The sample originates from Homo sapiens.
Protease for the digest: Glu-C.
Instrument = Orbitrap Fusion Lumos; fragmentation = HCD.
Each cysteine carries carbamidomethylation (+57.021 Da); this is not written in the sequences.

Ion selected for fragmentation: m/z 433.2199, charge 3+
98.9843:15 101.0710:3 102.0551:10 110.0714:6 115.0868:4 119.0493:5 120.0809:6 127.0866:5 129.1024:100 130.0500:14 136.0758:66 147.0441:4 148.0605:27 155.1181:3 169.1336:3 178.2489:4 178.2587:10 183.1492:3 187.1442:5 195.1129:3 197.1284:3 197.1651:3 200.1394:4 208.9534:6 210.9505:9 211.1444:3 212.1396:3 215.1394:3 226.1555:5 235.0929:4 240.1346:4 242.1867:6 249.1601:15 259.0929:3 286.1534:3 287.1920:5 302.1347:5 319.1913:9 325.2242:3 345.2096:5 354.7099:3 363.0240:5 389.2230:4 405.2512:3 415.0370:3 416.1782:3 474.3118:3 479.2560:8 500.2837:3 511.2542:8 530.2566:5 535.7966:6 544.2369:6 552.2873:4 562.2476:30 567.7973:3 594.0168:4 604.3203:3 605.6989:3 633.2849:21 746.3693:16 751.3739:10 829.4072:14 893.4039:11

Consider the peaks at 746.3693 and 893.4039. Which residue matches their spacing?
Observed 147.0346, residue mass 147.0354, matched to methionine (M) with oxidation.

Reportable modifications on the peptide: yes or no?
Yes, this peptide has oxidation on M4.

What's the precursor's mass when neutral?
M = (m/z − 1.00728) × 3 = 1296.638 Da.

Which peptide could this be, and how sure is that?
YLKM[+15.9949]LAEREE
Match probability: 0.99

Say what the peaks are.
[(136.0758, "imm Y"), (562.2476, "y4"), (148.0605, "y1"), (633.2849, "y5"), (746.3693, "y6"), (249.1601, "a2"), (130.0500, "y1-H2O"), (829.4072, "y7-CH4SO"), (893.4039, "y7"), (102.0551, "imm E"), (479.2560, "y8-CH4SO 2+"), (511.2542, "y8 2+"), (535.7966, "y9-CH4SO 2+"), (242.1867, "internal LK"), (544.2369, "y4-H2O"), (552.2873, "b4"), (389.2230, "internal LKM[+15.9949]"), (286.1534, "internal ER"), (405.2512, "b3"), (567.7973, "y9 2+"), (416.1782, "y3-NH3"), (259.0929, "y2-H2O")]

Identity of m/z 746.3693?
That peak, m/z 746.3693, is y6: the last 6 residues (LAEREE), charge 1+.